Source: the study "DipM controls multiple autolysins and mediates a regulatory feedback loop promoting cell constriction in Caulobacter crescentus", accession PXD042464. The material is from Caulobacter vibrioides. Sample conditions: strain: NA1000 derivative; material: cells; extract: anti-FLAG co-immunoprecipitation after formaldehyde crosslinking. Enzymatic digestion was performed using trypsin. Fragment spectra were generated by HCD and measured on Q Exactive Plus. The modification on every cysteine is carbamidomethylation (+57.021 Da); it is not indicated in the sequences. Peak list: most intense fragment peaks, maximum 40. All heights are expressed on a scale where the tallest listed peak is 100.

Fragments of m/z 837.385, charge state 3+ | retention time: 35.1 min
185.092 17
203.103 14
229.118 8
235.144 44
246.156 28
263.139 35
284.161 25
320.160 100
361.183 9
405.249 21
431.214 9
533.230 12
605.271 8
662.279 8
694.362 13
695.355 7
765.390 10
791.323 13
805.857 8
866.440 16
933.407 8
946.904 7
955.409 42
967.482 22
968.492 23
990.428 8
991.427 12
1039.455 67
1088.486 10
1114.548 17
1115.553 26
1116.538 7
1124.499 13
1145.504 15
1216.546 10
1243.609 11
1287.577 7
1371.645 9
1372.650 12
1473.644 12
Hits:
#1 VYGLPAPSDHGEAAGPSLEEGDDAR (99%)
Modifications: none | Chemical formula: C106H160N30O41 | Share of listed intensity explained: 64% | Bonds covered: 16 of 24 | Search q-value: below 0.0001 | Protein match: Hydroxyacylglutathione hydrolase (CCNA_00971, A0A0H3C530) | Protein positions: 100-124 | Protein's organism: Caulobacter vibrioides | Order not fixed by the main ion series: V1-Y2, P5-A6, P7-D9, G11-E12, S17-L18, G21-D22, A24-R25
Ion assignments:
185.092 17 internal-PS
203.103 14 unknown
229.118 8 unknown
235.144 44 a_2
246.156 28 y_2
263.139 35 b_2
284.161 25 unknown
320.160 100 b_3
361.183 9 y_3
405.249 21 unknown
431.214 9 unknown
533.230 12 y_5
605.271 8 internal-PAPSDH
662.279 8 y_6
694.362 13 unknown
695.355 7 unknown
765.390 10 unknown
791.323 13 y_7
805.857 8 y_16 2+
866.440 16 unknown
933.407 8 unknown
946.904 7 y_19-NH3 2+
955.409 42 y_19 2+
967.482 22 unknown
968.492 23 unknown
990.428 8 unknown
991.427 12 y_9
1039.455 67 y_21 2+
1088.486 10 y_10
1114.548 17 unknown
1115.553 26 unknown
1116.538 7 unknown
1124.499 13 y_23 2+
1145.504 15 y_11
1216.546 10 y_12
1243.609 11 unknown
1287.577 7 y_13
1371.645 9 unknown
1372.650 12 unknown
1473.644 12 y_15
Likely interfering peptide: TTVEQFTTASNQAFK (2+), giving 203.103 b_2, 431.214 b_4, 765.390 y_7, 866.440 y_8, 967.482 y_9, 1114.548 y_10, 1371.645 y_12